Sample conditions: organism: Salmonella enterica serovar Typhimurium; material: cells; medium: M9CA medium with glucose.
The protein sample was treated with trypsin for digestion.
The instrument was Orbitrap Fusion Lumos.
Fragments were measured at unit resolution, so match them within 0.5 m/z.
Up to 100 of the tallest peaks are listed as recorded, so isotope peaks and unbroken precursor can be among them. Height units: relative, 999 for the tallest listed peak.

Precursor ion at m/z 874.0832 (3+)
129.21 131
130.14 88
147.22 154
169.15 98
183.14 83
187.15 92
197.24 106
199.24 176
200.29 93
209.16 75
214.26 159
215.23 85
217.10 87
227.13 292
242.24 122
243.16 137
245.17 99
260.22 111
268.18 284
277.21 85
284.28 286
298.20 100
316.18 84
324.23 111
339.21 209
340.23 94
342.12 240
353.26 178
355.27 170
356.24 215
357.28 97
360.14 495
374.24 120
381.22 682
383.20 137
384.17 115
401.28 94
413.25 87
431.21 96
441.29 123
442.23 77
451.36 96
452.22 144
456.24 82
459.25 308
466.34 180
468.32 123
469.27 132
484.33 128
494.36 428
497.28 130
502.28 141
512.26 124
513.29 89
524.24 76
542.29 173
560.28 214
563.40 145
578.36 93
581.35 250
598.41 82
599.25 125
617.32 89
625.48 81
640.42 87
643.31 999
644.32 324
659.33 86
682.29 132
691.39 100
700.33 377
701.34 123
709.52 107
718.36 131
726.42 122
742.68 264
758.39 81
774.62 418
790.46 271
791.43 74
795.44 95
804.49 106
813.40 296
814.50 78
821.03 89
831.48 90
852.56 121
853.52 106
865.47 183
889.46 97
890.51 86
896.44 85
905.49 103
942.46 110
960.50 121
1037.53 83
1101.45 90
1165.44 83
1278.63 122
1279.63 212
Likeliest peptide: [+42.0106]-TTDVTGTIELPEGVEM[+15.9949]VM[+15.9949]PGDNIK
Match confidence: 99%
Other contenders: none close
Calculated monoisotopic mass: 2619.2296 Da; Mass error: -0.7 ppm; Bonds covered: 15 of 23; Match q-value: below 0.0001; Stretches of unproven order: T1-T2, I8-E9, P11-V14, E15-M16, P19-D21
Fragment ions: y1 = 147.22, a2 = 217.10, b2-H2O = 227.13, y2-H2O = 242.24, y2-NH3 = 243.16, b2 = 245.17, y2 = 260.22, b3-H2O = 342.12, y3-H2O = 356.24, b3 = 360.14, y3 = 374.24, a4 = 431.21, b4 = 459.25, b5-H2O = 542.29, b5 = 560.28, b6-H2O = 599.25, b6 = 617.32, y6 = 643.31, y6 isotope = 644.32, b7-H2O = 700.33, b7-H2O isotope = 701.34, b7 = 718.36, y14++ = 774.62, y7 = 790.46, y7 isotope = 791.43, b8-H2O = 813.40, b8-H2O isotope = 814.50, y8 = 889.46, b9-H2O = 942.46, b9 = 960.50, y10 = 1165.44